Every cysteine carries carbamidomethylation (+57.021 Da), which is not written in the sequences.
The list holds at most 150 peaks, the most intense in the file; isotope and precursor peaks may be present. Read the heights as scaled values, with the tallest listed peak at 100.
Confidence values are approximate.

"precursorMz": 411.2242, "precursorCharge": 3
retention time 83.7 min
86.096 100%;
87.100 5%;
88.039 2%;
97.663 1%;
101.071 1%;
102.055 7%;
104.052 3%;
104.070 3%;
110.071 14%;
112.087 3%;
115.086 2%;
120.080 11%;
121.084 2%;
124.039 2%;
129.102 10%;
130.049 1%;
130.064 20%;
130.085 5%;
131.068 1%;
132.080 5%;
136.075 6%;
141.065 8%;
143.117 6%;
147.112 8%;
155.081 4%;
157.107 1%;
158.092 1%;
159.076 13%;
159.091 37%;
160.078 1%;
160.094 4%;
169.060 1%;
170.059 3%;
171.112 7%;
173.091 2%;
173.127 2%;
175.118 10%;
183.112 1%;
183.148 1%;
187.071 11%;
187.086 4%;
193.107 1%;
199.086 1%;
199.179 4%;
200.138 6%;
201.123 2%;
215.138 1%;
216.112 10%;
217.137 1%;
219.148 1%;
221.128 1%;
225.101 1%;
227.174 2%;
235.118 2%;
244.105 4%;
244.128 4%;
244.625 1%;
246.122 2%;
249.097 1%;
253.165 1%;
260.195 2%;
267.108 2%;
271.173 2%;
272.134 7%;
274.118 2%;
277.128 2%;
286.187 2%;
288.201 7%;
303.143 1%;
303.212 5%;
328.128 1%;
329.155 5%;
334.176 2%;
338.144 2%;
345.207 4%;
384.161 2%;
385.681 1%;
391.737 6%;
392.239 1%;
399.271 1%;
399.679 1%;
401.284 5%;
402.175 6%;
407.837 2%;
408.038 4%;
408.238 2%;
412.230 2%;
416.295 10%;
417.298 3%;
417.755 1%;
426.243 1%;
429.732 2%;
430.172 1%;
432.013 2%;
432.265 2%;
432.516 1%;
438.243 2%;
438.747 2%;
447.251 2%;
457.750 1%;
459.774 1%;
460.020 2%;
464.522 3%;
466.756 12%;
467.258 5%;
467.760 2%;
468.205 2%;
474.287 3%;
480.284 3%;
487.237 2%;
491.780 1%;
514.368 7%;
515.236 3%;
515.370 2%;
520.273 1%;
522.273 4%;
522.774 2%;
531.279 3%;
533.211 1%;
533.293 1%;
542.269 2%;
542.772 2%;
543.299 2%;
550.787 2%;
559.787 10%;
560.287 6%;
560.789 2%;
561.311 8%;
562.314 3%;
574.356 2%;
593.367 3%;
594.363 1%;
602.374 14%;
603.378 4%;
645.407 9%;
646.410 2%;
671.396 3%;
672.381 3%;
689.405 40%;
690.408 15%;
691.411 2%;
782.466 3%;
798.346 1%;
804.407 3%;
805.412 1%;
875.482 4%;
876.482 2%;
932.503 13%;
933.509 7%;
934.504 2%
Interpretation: LGEGWSWLRK
Probability: 0.99
Modified residues: none; Elemental formula: C58H86N16O14; Precursor error: -0.1 ppm; Matched intensity: 60%; Bonds covered: 9 of 9; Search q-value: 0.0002; Measured neutral mass: 1230.651 Da
Peaks accounted for:
immonium L/I: 86.10
immonium L/I isotope: 87.10
immonium E: 102.06
immonium R-17: 112.09
y1-18: 129.10
y1-17: 130.09
a2: 143.12
y1: 147.11
int(GE-28): 159.08
immonium W: 159.09
int(GE-28) isotope: 160.08
immonium W isotope: 160.09
int(GE-18): 169.06
b2: 171.11
int(GE): 187.07
y3-17^2+: 200.14
int(GW-28): 216.11
int(GW): 244.11
int(WS-28): 246.12
int(WS): 274.12
y2-17: 286.19
y2: 303.21
y5^2+: 345.21
y3-17: 399.27
y3: 416.30
y3 isotope: 417.30
y6-17^2+: 429.73
int(GEGW): 430.17
y6^2+: 438.24
y6^2+ isotope: 438.75
y7-18^2+: 457.75
y7^2+: 466.76
y7^2+ isotope: 467.26
y7^2+ 2nd isotope: 467.76
y8-18^2+: 522.27
y8-18^2+ isotope: 522.77
y8^2+: 531.28
int(SWLR): 543.30
y9-18^2+: 550.79
y9^2+: 559.79
y9^2+ isotope: 560.29
y9^2+ 2nd isotope: 560.79
y4: 602.37
y4 isotope: 603.38
y5-18: 671.40
y5-17: 672.38
y5: 689.41
y5 isotope: 690.41
y5 2nd isotope: 691.41
b7-18: 798.35
y6: 875.48
y6 isotope: 876.48
y7: 932.50
y7 isotope: 933.51
y7 2nd isotope: 934.50
Likely co-fragmented peptide: RDGWM[Oxidation]AEHMLILR (4+, m/z 411.71): y1 175.12, b2 272.13, y2 288.20, b3 329.16, y3 401.28, y4 514.37, b4 515.24, y5 645.41, y6 782.47

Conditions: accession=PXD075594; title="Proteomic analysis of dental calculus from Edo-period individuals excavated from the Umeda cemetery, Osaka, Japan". Calculus (<10 mg) decalcified with EDTA (Tryps-IN protocol); EDTA supernatant and washed pellet fractions digested with trypsin and Lys-C, C18 StageTip cleanup; LC-MS/MS on Orbitrap Q Exactive Plus. Recorded for this sample: organism: Homo sapiens; material: dental calculus (archaeological). The protein sample was treated with trypsin for digestion. MS instrument: Q Exactive Plus | fragmentation: HCD.